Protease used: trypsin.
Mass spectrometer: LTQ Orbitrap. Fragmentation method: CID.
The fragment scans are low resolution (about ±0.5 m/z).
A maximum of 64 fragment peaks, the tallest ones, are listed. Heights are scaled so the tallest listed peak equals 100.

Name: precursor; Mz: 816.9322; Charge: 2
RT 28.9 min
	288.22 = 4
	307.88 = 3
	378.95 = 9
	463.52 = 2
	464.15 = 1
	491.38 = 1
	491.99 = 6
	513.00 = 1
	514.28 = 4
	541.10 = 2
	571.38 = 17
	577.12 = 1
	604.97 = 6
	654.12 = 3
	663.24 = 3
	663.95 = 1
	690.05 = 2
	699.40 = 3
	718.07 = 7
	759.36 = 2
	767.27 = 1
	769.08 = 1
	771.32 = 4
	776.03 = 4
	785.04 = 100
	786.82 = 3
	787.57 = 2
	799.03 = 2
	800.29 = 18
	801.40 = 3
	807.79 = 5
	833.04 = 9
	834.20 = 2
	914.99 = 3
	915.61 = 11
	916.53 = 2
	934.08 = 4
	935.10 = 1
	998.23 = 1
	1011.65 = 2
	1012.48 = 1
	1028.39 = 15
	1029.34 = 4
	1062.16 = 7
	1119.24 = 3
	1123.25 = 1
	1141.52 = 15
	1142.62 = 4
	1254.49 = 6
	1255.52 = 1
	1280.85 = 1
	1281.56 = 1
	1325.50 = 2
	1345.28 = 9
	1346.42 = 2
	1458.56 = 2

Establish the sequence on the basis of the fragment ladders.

The precursor sits at m/z 816.9322 with charge 2+, so the neutral mass is 1631.850 Da.

y ions read from the C-terminal end; the starting point is water plus a proton (19.018):
y2 288.22: +269.20 = a gap (could be L/I + R, in either order)
y4 514.28: +226.06 = a gap (could be E + P, or L/I + L/I, in either order)
y6 699.40: +185.12 = a gap (could be A + N, or G + K/Q, in either order)
y7 800.29: +100.89 = T
y8 915.61: +115.32 = D
y9 1028.39: +112.78 = L/I
y10 1141.52: +113.13 = L/I
y11 1254.49: +112.97 = L/I
y12 1325.50: +71.01 = A
Step from the final y ion to the whole peptide (MH+): 307.36 = a gap (could be C(+57.02) + F, or C(+57.02) + M(+15.99), in either order)

b ladder (N-terminus first), start = proton (1.007):
b2 307.88: +306.87 = a gap (could be C(+57.02) + F, or C(+57.02) + M(+15.99), in either order)
b3 378.95: +71.07 = A
b4 491.99: +113.04 = L/I
b5 604.97: +112.98 = L/I
b6 718.07: +113.10 = L/I
b7 833.04: +114.97 = D
b8 934.08: +101.04 = T
b9 1062.16: +128.08 = K/Q
b10 1119.24: +57.08 = G
b12 1345.28: +226.04 = a gap (could be E + P, or L/I + L/I, in either order)
b13 1458.56: +113.28 = L/I
What remains between the final b ion and the whole peptide (MH+, less water)? 156.29 = R

These steps get as far as <gap 306.87>ALLLDT(K/Q)G<gap 226.04>LR, leaving the gaps open. L stands for leucine or isoleucine, which have the same mass.

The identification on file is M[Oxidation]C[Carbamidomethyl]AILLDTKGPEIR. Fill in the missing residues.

The gap of 306.87 is M[Oxidation]C[Carbamidomethyl], calculated 307.066.
The gap of 226.04 is PE, calculated 226.095.
Its calculated mass is 1631.837 Da, and the precursor gives 1631.850.

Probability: 99%
Fragment ions:
y2+	288.22
b2+	307.88
b3+	378.95
b4+	491.99
y4+	514.28
y10++ or y5+	571.38
b5+	604.97
y12++	663.24
y6+	699.40
b6+	718.07
y7+	800.29
y7+ iso1	801.40
parent-H2O++	807.79
b7+	833.04
b7+ iso1	834.20
y8+	915.61
y8+ iso1	916.53
b8+	934.08
b8+ iso1	935.10
y9+	1028.39
y9+ iso1	1029.34
b9+	1062.16
b10+	1119.24
y10+	1141.52
y10+ iso1	1142.62
y11+	1254.49
y11+ iso1	1255.52
y12+	1325.50
b12+	1345.28
b12+ iso1	1346.42
b13+	1458.56